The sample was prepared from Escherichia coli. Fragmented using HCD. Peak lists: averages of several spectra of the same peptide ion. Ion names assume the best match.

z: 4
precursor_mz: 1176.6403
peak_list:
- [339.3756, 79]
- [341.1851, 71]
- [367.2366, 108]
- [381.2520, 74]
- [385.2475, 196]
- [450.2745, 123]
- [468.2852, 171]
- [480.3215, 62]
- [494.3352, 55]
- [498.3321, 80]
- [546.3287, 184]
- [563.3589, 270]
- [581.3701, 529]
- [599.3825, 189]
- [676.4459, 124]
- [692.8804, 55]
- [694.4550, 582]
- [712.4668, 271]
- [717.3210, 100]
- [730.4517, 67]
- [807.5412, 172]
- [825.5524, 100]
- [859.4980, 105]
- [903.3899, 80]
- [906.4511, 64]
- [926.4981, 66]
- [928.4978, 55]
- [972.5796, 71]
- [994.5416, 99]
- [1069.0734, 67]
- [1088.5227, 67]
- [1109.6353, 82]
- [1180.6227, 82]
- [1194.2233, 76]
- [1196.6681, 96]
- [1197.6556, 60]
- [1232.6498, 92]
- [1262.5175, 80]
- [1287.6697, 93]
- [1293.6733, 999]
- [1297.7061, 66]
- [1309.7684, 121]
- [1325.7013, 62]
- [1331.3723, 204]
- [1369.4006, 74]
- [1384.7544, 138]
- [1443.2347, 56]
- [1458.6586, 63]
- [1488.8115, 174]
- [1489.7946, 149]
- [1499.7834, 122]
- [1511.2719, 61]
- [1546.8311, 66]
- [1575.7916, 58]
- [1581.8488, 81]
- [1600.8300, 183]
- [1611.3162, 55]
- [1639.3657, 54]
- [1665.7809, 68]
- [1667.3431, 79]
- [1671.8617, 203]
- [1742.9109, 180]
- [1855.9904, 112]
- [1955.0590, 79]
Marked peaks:
546.33: y5
730.45: y7
859.50: y8
972.58: y9
1109.64: y10
1196.67: y11
1384.75: y13
692.88: y13(2+)
1499.78: y14
1600.83: y15
1671.86: y16
1742.91: y17
1855.99: y18
928.50: y18(2+)
1955.06: y19
1309.77: y25(2+)
1581.85: y30(2+)
1639.37: y31(2+)
1293.67: y37(3+)
1331.37: y38(3+)
385.25: b4
498.33: b5
599.38: b6
712.47: b7
825.55: b8
367.24: b4-H2O
480.32: b5-H2O
581.37: b6-H2O
694.46: b7-H2O
807.54: b8-H2O
341.19: int PSGV
1197.66: y11 13C
Candidate: LSLALTLIPSGVNFDADENDPVKLLIVLAATDSTSHIEAISQLAK
Confidence: very strong
Modified residues: none
Molecular formula: C210H348N52O69
Theoretical neutral mass: 4702.5321 Da
Backbone bonds with an ion: 21 of 44
Order not fixed by the main ion series: L1-A4, P9-F14, A16-D20, P21-I26, S33-T34, A39-I40, S41-K45